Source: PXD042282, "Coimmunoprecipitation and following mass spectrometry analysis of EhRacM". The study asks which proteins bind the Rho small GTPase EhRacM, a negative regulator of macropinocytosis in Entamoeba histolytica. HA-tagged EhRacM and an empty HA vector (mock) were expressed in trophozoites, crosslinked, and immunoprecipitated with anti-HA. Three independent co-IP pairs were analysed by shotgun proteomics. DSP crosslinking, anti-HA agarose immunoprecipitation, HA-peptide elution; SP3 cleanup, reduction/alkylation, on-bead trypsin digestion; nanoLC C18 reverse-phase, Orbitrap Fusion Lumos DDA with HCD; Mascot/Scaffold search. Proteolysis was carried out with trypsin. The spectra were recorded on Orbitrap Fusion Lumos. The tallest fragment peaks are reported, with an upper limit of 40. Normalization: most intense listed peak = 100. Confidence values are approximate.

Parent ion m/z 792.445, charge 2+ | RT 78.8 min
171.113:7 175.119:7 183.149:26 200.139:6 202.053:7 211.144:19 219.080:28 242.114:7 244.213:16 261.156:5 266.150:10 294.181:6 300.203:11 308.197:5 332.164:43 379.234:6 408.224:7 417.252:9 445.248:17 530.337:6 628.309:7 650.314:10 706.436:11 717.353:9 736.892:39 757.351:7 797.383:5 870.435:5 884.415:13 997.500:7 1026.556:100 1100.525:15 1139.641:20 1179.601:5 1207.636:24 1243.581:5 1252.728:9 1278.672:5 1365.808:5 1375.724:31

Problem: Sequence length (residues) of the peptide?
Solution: 14 residues in total.

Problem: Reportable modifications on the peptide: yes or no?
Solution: Yes, namely oxidation on M2.

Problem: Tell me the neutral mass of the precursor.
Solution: 1582.875 Da, found by subtracting 1.00728 from the m/z and multiplying the difference by 2.

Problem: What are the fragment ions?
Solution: 175.12 [y1], 717.35 [y6], 1026.56 [y9], 1139.64 [y10], 1252.73 [y11], 1365.81 [y12], 219.08 [b2], 332.16 [b3], 445.25 [b4], 417.25 [a4], 183.15 [int(LP-CO)], 211.14 [int(LP)]

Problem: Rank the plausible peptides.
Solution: AM[+15.9949]LLLPLVGNEIER
How sure: firm, 99%